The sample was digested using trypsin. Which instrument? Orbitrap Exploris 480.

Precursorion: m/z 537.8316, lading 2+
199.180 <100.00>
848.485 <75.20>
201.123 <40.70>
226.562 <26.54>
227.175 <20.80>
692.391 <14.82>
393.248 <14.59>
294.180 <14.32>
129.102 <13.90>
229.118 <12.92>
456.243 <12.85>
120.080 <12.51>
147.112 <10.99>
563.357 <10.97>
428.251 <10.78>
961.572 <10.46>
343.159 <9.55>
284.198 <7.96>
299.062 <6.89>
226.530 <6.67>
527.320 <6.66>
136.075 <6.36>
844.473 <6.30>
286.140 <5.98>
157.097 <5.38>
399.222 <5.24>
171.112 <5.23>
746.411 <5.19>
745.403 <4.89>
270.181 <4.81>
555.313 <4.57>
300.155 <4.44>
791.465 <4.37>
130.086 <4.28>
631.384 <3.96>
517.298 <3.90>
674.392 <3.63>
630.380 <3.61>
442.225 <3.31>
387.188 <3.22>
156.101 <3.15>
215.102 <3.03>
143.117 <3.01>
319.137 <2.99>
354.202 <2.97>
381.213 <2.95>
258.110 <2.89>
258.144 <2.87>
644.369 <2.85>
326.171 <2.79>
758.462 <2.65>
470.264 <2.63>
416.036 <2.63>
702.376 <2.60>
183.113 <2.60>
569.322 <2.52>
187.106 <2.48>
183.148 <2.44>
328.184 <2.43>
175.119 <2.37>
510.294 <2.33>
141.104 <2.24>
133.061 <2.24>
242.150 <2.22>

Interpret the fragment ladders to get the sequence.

The precursor ion at m/z 537.8316 carries charge 2+, so its neutral mass is 1073.649 Da.

y series, C-terminal residue first, counted from water plus a proton (19.018):
y1 147.112: +128.094 = K
y2 294.180: +147.068 = F
y3 393.248: +99.068 = V
y5 563.357: +170.109 = possibly A + V, or G + L/I (order not shown)
y6 692.391: +129.034 = E
y7 791.465: +99.074 = V
y8 848.485: +57.020 = G
y9 961.572: +113.087 = L/I
What is left from the last y ion to MH+: 113.08 = L/I

Reading from the N-terminal end, the b series starts at a proton (1.007):
b2 227.175: +226.168 = possibly L/I + L/I
b3 284.198: +57.023 = G
b(n) 569.322: +285.124 = possibly E + R (order not shown)

From b 569.322, y 563.357 and the neutral mass: 57.02 = G
From b 569.322, y 393.248 and the neutral mass: 113.09 = L/I

IIGVEGIVFK, calculated mass 1073.648 Da, is the peptide that was matched. Telling L from I takes more than these masses.

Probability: 99%
Identified fragments: 120.080 (imm(F)) | 129.102 (y1-H2O) | 130.086 (y1-NH3) | 143.117 (int(IG-CO)) | 147.112 (y1) | 157.097 (int(GV)) | 171.112 (int(IG)) | 199.180 (a2) | 201.123 (int(VE-CO)) | 227.175 (b2) | 229.118 (int(VE)) | 270.181 (int(IGV)) | 284.198 (b3) | 286.140 (int(GVE)) | 294.180 (y2) | 300.155 (int(EGI)) | 343.159 (int(GVEG)) | 393.248 (y3) | 399.222 (int(IGVE)) | 563.357 (y5) | 569.322 (b6) | 674.392 (y6-H2O) | 692.391 (y6) | 791.465 (y7) | 848.485 (y8) | 961.572 (y9)